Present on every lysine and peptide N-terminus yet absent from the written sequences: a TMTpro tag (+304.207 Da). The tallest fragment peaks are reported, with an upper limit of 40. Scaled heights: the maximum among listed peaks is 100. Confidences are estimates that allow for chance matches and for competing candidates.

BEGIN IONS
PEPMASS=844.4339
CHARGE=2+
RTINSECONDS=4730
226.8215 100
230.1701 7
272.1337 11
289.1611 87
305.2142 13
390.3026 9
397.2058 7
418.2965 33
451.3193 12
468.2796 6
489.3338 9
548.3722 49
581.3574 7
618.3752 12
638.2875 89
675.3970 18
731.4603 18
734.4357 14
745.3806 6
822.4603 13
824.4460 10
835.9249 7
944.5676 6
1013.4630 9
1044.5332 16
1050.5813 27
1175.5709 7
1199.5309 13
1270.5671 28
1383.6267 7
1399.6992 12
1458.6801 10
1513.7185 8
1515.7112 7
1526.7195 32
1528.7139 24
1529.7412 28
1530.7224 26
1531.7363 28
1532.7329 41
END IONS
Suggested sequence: LAGEFLDAYN[Deamidated]NR - 99%
Modified residues: deamidation on N10; Elemental formula: C69[13C]7H115N17[15N]2O24; Monoisotopic mass: 1686.8538 Da; Error: -0.3 ppm; Share of listed intensity explained: 44%; Bonds covered: 6 of 11; Source protein: Small ribosomal subunit protein uS7 (rpsG, Q6MJ12); Protein's organism: Bdellovibrio bacteriovorus; Neutral mass: 1686.853 Da
Peak annotations:
ion	m/z
y2 +NR	289.1611
y5 +AYN[Deamidated]	638.2875
y8 +FLD	1013.4630
y10 +GE	1199.5309
y11 +A	1270.5671
b1 +L	418.2965
b2 +A	489.3338
b4 +GE	675.3970
b5 +F	822.4603
b7 +LD	1050.5813
b10 +AYN[Deamidated]	1399.6992
y2-NH3	272.1337
a1	390.3026
p-NH3++	835.9249
intact tag	305.2142

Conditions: The digest was prepared with trypsin. Measurements were performed with Orbitrap Fusion Lumos as the instrument.